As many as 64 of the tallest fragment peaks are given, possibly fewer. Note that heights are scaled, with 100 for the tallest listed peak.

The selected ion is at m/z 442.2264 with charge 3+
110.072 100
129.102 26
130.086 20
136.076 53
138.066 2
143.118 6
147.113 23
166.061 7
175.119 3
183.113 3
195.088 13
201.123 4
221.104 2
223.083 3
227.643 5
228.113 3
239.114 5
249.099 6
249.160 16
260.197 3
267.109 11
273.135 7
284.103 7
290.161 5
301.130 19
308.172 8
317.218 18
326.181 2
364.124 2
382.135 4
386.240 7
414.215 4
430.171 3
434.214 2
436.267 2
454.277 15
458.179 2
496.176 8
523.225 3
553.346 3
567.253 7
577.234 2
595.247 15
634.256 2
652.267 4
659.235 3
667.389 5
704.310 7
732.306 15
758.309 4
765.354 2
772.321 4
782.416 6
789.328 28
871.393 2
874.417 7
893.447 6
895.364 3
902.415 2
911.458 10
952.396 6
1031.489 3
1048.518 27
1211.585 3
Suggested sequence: IYHEDNVHGIK (prob. 99%)
Modified residues: none; Theoretical neutral mass: 1323.6571 Da; Precursor mass error: +0.2 ppm; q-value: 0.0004; Neutral mass: 1323.657 Da; Residues whose order the peaks leave open: none
Assignments: 147.11 is y1, 260.20 is y2, 317.22 is y3, 454.28 is y4, 227.64 is y4^2, 553.35 is y5, 667.39 is y6, 782.42 is y7, 911.46 is y8, 1048.52 is y9, 1211.59 is y10, 414.22 is b3, 772.32 is b6, 871.39 is b7, 129.10 is y1-H2O, 130.09 is y1-NH3, 436.27 is y4-H2O, 893.45 is y8-H2O, 1031.49 is y9-NH3, 249.16 is a2, 195.09 is HG internal, 239.11 is HE-CO internal, 249.10 is HE-H2O internal, 267.11 is HE internal, 273.14 is YH-CO internal, 301.13 is YH internal, 308.17 is HGI internal, 364.12 is HED-H2O internal, 382.14 is HED internal, 430.17 is YHE internal, 496.18 is HEDN internal, 110.07 is immonium H, 136.08 is immonium Y

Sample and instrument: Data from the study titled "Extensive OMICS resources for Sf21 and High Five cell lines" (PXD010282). Species listed for the study: Spodoptera frugiperda and Trichoplusia ni. Sample details: strain: Sf21; material: cells; extract: tryptic peptides, high pH reversed-phase prefractionated; method: MaxQuant Andromeda peak list, HCD FTMS. Cleavage enzyme: trypsin. Fragments with a clear isotope pattern were recalculated as singly charged ions.